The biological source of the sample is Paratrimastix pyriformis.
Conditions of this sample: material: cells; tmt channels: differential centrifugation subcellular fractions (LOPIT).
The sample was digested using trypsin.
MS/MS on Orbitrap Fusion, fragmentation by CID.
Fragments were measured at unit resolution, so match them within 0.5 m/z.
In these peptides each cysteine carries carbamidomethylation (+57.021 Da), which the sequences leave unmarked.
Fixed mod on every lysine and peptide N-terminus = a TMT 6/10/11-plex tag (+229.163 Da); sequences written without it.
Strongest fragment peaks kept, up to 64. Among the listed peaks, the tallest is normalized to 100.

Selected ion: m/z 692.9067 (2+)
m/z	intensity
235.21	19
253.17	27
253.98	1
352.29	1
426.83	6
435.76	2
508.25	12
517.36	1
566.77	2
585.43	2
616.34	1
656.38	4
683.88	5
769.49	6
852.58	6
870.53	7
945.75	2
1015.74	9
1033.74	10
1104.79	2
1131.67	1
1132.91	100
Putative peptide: ELLALTYVPH (very strong)
PTMs: only the fixed ones | Monoisotopic mass: 1383.7965 Da | Precursor error: +1.7 ppm | Share of listed intensity explained: 88% | Backbone bonds with an ion: 6 of 9 | Neutral mass: 1383.799 Da | Termini: one end was not made by the enzyme | Order taken from the database: E1-L3, P9-H10
Peak assignments:
y2-H2O: 235.21
y2: 253.17
y3: 352.29
b3: 585.43
b4: 656.38
parent-H2O^2+: 683.88
b5: 769.49
b6-H2O: 852.58
b6: 870.53
b7-H2O: 1015.74
b7: 1033.74
a8: 1104.79
b8: 1132.91